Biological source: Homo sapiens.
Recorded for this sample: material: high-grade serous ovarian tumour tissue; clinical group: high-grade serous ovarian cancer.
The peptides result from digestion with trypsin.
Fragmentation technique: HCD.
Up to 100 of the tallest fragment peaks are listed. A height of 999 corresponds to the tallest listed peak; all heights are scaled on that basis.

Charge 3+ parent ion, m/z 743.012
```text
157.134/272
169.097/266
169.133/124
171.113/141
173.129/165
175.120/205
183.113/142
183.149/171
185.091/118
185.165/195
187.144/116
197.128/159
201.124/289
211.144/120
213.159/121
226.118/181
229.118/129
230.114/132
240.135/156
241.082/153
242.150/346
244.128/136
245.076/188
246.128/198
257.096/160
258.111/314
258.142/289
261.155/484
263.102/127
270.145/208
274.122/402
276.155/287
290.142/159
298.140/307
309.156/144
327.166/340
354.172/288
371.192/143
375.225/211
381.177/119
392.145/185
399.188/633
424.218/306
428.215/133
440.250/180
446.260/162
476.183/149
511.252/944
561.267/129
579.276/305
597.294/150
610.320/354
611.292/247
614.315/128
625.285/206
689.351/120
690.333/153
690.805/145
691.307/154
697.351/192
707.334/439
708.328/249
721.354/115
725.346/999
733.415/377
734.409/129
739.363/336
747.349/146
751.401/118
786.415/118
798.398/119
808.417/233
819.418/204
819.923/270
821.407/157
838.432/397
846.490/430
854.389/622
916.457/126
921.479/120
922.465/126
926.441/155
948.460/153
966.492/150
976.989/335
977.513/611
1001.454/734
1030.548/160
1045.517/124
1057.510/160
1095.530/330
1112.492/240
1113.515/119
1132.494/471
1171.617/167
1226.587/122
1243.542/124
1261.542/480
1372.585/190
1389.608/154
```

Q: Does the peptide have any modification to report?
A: No, nothing to report.

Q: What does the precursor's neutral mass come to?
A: 2226.014 Da, from (m/z − 1.00728) × 3.

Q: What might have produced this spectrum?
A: PAETPTQIQEMFDEVSYNK
Confidence: near certain
Could also be: n/a

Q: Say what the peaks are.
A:
261.155  y2+
424.218  y3+
511.252  y4+
610.320  y5+
739.363  y6+
854.389  y7+
1001.454  y8+
1132.494  y9+
1261.542  y10+
1389.608  y11+
169.097  b2+
298.140  b3+
399.188  b4+
597.294  b6+
725.346  b7+
838.432  b8+
966.492  b9+
1095.530  b10+
244.128  y2-NH3+
721.354  y6-H2O+
1243.542  y10-H2O+
1372.585  y11-NH3+
381.177  b4-H2O+
579.276  b6-H2O+
707.334  b7-H2O+
708.328  b7-NH3+
821.407  b8-NH3+
270.145  a3+
371.192  a4+
697.351  a7+
201.124  int EV-CO
229.118  int EV
230.114  int TQ
242.150  int QI
245.076  int DE
258.111  int QE
263.102  int FD
309.156  int PTQ-H2O
327.166  int PTQ
392.145  int FDE
428.215  int TPTQ
440.250  int PTQI

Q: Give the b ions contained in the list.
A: b2, b3, b4, b6, b7, b8, b9 and b10.

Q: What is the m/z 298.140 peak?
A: The signal at m/z 298.140 corresponds to b3+, namely the first 3 residues (PAE), charge 1+.

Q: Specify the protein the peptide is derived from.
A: Endoplasmic reticulum aminopeptidase 2 (ERAP2, Q6P179), residues 439 to 457.